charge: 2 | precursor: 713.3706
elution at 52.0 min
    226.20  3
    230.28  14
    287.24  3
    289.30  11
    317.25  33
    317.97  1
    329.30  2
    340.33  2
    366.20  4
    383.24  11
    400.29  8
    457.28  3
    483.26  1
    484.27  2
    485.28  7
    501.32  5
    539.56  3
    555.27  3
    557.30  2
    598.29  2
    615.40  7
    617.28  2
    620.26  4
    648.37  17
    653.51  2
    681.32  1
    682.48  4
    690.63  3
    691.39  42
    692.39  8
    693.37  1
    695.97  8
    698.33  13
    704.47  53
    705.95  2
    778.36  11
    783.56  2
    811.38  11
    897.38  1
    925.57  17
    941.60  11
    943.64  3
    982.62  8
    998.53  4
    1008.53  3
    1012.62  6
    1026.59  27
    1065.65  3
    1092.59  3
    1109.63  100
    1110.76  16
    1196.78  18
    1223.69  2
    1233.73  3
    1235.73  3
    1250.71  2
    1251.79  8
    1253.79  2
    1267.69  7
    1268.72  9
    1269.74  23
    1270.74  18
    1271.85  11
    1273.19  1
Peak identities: {"y3": 400.29, "y4": 501.32, "y5": 615.40, "y6": 778.36, "y7": 941.60, "y8": 1012.62, "y9": 1109.63, "y9(2+)": 555.27, "b1": 317.25, "b3": 485.28, "b4": 648.37, "b5": 811.38, "b6": 925.57, "b7": 1026.59, "b9": 1251.79, "y3-17": 383.24, "y5-17": 598.29, "y9-17": 1092.59, "b7-18": 1008.53, "b9-18": 1233.73, "a1": 289.30, "a3": 457.28, "a7": 998.53, "prec-18(2+)": 704.47, "y9 iso1": 1110.76}
Shortlist: {"[+229.1629]-SPAYYNTPQR": "99%"}
Formula: C61[13C]4H97N16[15N]O19 | Measured neutral mass: 1424.727 Da | Stretches of unproven order: P8-Q9

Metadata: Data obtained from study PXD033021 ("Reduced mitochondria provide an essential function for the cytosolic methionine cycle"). The sample analysed here came from Paratrimastix pyriformis. The sample: material: cells; tmt channels: differential centrifugation subcellular fractions (LOPIT). The protease used was trypsin. Instrument used: Orbitrap Fusion. Fragmentation used: CID. Fragments were measured at unit resolution, so match them within 0.5 m/z.